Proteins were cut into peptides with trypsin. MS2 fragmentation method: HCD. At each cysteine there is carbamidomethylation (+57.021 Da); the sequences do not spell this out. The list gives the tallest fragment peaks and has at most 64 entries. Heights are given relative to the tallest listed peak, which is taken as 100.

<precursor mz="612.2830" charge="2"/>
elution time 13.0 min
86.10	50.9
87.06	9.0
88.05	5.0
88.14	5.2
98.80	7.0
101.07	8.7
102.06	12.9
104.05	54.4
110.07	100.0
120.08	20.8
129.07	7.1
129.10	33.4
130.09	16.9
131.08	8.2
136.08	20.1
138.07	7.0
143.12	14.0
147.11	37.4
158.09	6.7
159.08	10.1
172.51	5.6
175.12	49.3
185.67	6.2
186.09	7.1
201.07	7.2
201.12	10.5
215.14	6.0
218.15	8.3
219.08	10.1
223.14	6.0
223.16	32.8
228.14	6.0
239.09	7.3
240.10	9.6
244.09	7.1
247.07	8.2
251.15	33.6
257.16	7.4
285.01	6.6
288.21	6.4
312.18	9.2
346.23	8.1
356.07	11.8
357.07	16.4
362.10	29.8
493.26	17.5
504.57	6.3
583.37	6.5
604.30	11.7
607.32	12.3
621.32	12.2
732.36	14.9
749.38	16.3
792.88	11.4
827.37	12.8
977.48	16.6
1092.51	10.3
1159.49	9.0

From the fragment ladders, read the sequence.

The precursor at m/z 612.2830 with charge 2+ has a neutral mass of 1222.551 Da.

y ladder, starting at 19.018 for water plus a proton, read from the C-terminus:
y1 147.11: +128.09 = K
y2 218.15: +71.04 = A
y 493.26: +275.11 = tentatively F + Q, or M(+15.99) + Q, order unknown
y 621.32: +128.06 = Q
y 749.38: +128.06 = Q
y 977.48: +228.10 = tentatively D + L/I, or E + V, or M + P, or N + N, order unknown
y 1092.51: +115.03 = D
Spacing between the final y ion and MH+: 131.05 = M

Starting from a proton (1.007), the b series reads from the N-terminus:
b2 247.07: +246.06 = tentatively D + M, order unknown
b3 362.10: +115.03 = D

The complement of y 749.38 lies 113.09 from b 362.10: L/I

These steps get as far as MDDLQQ[275.11]AK, leaving the gaps open. Each L may be isoleucine.

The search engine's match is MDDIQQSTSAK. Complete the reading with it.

- STS: calculated 275.112, observed 275.11
The whole peptide comes to 1222.550 Da, against 1222.551 measured.

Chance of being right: 99%
Ion assignments:
147.11: y1
218.15: y2
493.26: y5
621.32: y6
749.38: y7
977.48: y9
1092.51: y10
247.07: b2
362.10: b3
129.10: y1-H2O
130.09: y1-NH3
201.12: y2-NH3
604.30: y6-NH3
732.36: y7-NH3
219.08: a2
86.10: imm(L/I)
104.05: imm(M)